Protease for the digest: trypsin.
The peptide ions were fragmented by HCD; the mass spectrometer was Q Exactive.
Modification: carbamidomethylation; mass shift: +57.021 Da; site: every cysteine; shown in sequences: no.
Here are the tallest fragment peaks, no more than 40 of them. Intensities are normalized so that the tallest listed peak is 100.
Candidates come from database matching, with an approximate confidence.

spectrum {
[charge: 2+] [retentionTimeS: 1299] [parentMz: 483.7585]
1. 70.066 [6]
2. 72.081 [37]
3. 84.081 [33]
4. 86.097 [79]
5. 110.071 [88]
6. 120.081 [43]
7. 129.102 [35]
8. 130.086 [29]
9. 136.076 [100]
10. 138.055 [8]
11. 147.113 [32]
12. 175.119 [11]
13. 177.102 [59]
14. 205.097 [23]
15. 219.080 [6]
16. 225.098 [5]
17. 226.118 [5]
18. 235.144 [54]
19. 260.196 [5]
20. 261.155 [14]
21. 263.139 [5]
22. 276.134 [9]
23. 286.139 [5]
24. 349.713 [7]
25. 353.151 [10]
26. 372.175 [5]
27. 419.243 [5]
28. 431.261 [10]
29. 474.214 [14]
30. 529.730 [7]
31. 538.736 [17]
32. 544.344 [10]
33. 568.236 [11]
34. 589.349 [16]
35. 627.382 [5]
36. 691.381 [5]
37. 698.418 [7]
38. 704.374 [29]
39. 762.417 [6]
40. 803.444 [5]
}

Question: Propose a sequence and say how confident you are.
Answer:
1) YVDGIMIR (prob. 0.99)

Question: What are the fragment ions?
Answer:
72.081	imm V
86.097	imm L/I
136.076	imm Y
175.119	y1
235.144	a2
263.139	b2
286.139	internal DGI
419.243	y3
589.349	y5
704.374	y6
803.444	y7

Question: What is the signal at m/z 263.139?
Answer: Ion: b2. m/z: 263.139. Corresponds to the first 2 residues (YV), charge 1+.